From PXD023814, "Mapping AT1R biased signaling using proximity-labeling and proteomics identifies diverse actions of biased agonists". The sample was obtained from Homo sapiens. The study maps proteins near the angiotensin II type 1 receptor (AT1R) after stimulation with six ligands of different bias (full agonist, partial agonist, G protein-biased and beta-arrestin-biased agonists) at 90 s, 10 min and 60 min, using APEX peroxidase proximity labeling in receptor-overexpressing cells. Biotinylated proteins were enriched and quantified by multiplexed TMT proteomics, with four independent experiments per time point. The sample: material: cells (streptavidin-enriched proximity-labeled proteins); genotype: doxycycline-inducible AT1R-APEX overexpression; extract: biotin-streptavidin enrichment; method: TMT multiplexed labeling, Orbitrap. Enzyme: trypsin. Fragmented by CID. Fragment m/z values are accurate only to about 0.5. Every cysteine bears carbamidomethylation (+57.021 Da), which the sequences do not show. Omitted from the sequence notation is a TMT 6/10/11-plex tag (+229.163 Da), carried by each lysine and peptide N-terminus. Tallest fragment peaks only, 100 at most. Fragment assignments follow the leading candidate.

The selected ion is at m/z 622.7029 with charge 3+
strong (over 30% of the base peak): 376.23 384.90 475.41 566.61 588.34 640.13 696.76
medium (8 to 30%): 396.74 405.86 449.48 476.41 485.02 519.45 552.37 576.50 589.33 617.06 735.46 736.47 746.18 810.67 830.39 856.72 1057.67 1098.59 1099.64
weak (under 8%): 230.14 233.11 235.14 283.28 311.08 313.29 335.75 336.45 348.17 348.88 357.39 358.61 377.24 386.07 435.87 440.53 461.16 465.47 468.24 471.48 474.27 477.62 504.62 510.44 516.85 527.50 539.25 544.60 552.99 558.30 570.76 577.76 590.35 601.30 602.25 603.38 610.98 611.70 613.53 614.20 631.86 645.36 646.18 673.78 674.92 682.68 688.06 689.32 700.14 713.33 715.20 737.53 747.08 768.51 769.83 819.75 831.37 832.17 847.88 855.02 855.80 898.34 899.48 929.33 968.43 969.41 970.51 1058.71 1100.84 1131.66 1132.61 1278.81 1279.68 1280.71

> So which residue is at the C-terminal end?
Lysine, written K.

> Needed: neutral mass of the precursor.
A neutral mass of 1865.087 Da follows from (m/z − 1.00728) × 3.

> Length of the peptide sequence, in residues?
12 amino acid residues.

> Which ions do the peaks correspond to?
  376.23 y1 +K
  475.41 y2 +V
  588.34 y3 +I
  735.46 y4 +F
  1098.59 y7 +EAY
  768.51 b5
  384.90 b5++
  449.48 b6++ +E
  968.43 b7 +A
  1131.66 b8 +Y
  566.61 b8++
  640.13 b9++ +F
  696.76 b10++ +I
  746.18 b11++ +V
  468.24 b2-NH3
  485.02 b7++ or y6++
  617.06 prec-H2O+++
  377.24 y1 13C
  476.41 y2 13C
  589.33 y3 13C
  736.47 y4 13C
  1132.61 b8 13C

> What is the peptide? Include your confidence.
1. RVPADEAYFIVK (0.99)

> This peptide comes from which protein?
FERM, ARHGEF and pleckstrin domain-containing protein 2 (FARP2, O94887), residues 530 to 541.